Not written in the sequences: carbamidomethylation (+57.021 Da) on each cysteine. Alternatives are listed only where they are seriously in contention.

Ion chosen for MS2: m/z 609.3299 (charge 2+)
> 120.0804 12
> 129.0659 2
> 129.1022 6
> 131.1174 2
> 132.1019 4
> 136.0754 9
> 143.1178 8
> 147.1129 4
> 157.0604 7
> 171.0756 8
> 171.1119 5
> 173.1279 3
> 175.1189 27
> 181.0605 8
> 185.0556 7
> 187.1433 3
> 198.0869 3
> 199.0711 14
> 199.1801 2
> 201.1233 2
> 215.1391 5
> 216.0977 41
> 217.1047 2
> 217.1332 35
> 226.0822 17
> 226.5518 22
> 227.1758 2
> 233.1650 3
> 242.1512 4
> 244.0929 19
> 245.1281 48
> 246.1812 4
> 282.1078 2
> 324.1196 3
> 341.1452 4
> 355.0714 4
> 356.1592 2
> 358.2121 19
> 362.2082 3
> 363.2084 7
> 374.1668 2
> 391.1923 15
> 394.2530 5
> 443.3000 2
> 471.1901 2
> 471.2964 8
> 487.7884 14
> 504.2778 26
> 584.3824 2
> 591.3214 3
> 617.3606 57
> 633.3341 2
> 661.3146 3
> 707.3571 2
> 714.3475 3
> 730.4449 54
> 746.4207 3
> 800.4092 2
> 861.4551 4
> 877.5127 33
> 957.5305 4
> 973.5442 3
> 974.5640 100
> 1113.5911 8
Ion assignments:
- 175.1189: y1
- 391.1923: y3
- 504.2778: y4
- 617.3606: y5
- 730.4449: y6
- 877.5127: y7
- 974.5640: y8
- 487.7884: y8(2+)
- 244.0929: b2
- 341.1452: b3
- 374.1668: y3-NH3
- 957.5305: y8-NH3
- 226.0822: b2-H2O
- 324.1196: b3-NH3
- 471.1901: b4-NH3
- 216.0977: a2
- 187.1433: IT-CO internal
- 199.1801: IL-CO internal
- 215.1391: IT internal
- 217.1332: PF-CO internal
- 227.1758: IL internal
- 245.1281: PF internal
- 358.2121: PFI internal
- 471.2964: PFIL internal
- 584.3824: PFILI internal
- 120.0804: imm F
Best hit: NEPFILITDR
Conf.: very strong
Modifications: none | Formula: C55H88N14O17 | Mass error: +0.0 ppm | Explained intensity: 75% | Backbone bonds with an ion: 7 of 9 | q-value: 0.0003 | Protein: Chaperonin GroEL (groL, A0ABX5QTC8) | Residues: 214-223 | Taxon: Fervidobacterium changbaicum | Precursor neutral mass: 1216.645 Da | Residues the ladder does not order: N1-E2, T8-D9

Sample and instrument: The biological source of the sample is Fervidobacterium changbaicum. The sample: strain: CBS-1; genome: CP026721. Digestion of the proteins employed trypsin. Source instrument: Orbitrap Exploris 480.